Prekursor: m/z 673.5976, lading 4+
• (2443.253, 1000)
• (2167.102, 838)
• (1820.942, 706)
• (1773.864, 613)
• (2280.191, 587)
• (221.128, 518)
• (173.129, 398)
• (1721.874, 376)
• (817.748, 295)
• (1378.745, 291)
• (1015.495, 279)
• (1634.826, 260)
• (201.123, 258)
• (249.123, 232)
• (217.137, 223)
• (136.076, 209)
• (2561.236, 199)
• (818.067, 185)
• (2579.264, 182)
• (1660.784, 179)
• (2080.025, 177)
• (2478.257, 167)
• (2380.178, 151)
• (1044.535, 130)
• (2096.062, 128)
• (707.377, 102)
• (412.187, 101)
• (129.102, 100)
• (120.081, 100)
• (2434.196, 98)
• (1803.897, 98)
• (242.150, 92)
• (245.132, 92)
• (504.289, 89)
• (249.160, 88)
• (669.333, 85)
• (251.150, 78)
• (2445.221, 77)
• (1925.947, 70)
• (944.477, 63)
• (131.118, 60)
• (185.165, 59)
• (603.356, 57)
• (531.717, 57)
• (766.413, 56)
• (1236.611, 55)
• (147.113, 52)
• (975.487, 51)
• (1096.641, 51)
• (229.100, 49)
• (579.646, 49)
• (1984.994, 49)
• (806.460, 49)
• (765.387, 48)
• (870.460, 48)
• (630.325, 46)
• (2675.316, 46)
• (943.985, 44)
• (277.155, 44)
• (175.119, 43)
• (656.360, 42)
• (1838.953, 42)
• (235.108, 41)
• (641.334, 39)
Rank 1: TFYIAEQVSHHPPISAFYVSNRK
Probability: 0.99
Other candidates: none
Modified residues: none
Error: +0.3 ppm
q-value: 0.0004
Observed mass: 2690.361 Da
Order taken from the database: T1-F2, E6-Q7, S9-H11, P12-F17, S20-R22
Matched peaks:
mz,ion
120.08,imm. F
129.10,y1-H2O
136.08,imm. Y
147.11,y1
173.13,IS-CO internal
201.12,IS internal
221.13,a2
249.12,b2
249.16,YI-CO internal
277.16,YI internal
412.19,b3
504.29,y4
603.36,y5
669.33,precursor-NH3++++
766.41,y6
870.46,y15++
1378.75,y12
1721.87,y15-H2O
1820.94,y16-H2O
1838.95,y16
1925.95,b17
2096.06,y18
2167.10,y19
2280.19,y20
2443.25,y21

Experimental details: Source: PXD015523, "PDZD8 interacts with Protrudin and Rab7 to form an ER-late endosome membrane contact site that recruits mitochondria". Material from Homo sapiens was analysed. Sample details: strain: HCT116; material: cells; treatment: DSP crosslinking; extract: immunoprecipitation, on-bead tryptic digest. Cleavage enzyme: trypsin. The experiment used Q Exactive Plus as its mass spectrometer. Note that fragments of known charge are reported as if singly charged.